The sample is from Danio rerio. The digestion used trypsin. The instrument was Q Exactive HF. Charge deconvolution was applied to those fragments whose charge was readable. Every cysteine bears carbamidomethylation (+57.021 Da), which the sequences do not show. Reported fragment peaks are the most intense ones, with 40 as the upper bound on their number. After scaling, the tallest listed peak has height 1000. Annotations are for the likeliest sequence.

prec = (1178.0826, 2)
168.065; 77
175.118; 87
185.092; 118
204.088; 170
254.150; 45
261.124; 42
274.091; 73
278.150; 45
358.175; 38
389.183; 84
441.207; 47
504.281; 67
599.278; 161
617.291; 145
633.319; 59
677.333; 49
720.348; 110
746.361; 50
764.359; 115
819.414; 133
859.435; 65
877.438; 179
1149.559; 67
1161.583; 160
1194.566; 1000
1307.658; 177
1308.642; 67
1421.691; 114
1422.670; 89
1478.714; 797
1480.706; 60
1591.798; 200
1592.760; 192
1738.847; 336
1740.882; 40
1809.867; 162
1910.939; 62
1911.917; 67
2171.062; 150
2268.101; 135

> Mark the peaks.
y1 at 175.118 | y4 at 504.281 | y5 at 633.319 | y6 at 720.348 | y7 at 819.414 | y10 at 1194.566 | y11 at 1307.658 | y13 at 1478.714 | y14 at 1591.798 | y15 at 1738.847 | y16 at 1809.867 | y17 at 1910.939 | y19 at 2171.062 | y20 at 2268.101 | b2 at 185.092 | b6 at 617.291 | b7 at 764.359 | b8 at 877.438 | b11 at 1161.583 | b13 at 1421.691 | b6-H2O at 599.278 | b7-H2O at 746.361 | b8-H2O at 859.435 | a3 at 254.150 | internal-PY at 261.124 | internal-PPY at 358.175

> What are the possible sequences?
{"SPPYTAFLGNLPYDVSEESIR": "very high, 99%"}

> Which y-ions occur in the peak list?
y1, y4, y5, y6, y7, y10, y11, y13, y14, y15, y16, y17, y19 and y20.

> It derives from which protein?
Eukaryotic translation initiation factor 4B (eif4bb, F1Q8G3), residues 93 to 113.

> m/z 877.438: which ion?
m/z: 877.438 | Ion: b8 | Description: the first 8 residues (SPPYTAFL), charge 1+

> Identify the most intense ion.
m/z 1194.566 is due to y10, that is, the last 10 residues (PYDVSEESIR), charge 1+.